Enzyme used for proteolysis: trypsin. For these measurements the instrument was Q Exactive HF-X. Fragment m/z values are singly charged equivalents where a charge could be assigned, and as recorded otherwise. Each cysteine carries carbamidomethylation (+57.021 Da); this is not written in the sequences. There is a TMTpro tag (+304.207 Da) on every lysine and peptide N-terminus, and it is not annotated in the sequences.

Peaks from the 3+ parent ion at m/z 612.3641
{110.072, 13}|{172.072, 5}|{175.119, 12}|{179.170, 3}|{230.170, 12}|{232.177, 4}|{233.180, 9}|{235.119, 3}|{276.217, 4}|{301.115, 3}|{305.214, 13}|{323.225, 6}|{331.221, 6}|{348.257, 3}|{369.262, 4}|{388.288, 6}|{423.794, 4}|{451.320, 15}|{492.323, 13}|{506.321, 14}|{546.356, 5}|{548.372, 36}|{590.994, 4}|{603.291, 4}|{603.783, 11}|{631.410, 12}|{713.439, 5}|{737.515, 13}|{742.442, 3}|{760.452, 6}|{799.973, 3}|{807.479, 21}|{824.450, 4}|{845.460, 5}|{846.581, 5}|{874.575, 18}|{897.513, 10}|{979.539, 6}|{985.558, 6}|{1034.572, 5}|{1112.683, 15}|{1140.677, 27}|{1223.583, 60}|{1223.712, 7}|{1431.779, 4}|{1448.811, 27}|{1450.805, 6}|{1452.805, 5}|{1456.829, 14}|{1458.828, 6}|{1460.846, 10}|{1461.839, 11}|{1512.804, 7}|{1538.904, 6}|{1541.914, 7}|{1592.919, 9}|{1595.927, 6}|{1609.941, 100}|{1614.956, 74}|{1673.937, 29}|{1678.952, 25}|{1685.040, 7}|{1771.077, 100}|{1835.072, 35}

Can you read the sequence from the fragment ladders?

From precursor m/z 612.3641 and charge 3+, the neutral mass comes to 1834.070 Da.

y ions read from the C-terminal end; the starting point is water plus a proton (19.018):
y1 451.320: +432.302 = K(+304.21)
y2 548.372: +97.052 = P
y4 824.450: +276.078 = possibly E + M(+15.99)
From the end of the y ladder to the whole peptide (MH+): 1010.63 = a gap of unknown composition

We read the b series from the N-terminus, starting from a proton (1.007):
b1 737.515: +736.508 = K(+304.21) with the terminal +304.21
b2 874.575: +137.060 = H
b4 1140.677: +266.102 = possibly E + H
Spacing between the final b ion and MH+ minus water: 676.39 = a gap of unknown composition

b 874.575 plus y 824.450 differs from the neutral mass plus two protons by 137.06 = H
b 1140.677 plus y 824.450 differs from the neutral mass plus two protons by 129.04 = E
b 1140.677 plus y 548.372 differs from the neutral mass plus two protons by 147.04 = M(+15.99)

Spectrum assigned to KHHEM(ox)PK (calc. 1834.071 Da).

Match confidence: 99%
Peak assignments: [(451.32, "y1"), (548.37, "y2"), (824.45, "y4"), (737.52, "b1"), (369.26, "b1++"), (874.58, "b2"), (506.32, "b3++"), (1140.68, "b4"), (631.41, "y3-CH4SO"), (760.45, "y4-CH4SO"), (897.51, "y5-CH4SO"), (1034.57, "y6-CH4SO"), (1223.71, "b5-CH4SO"), (846.58, "a2"), (1112.68, "a4"), (1835.07, "p"), (110.07, "immonium H"), (305.21, "whole tag")]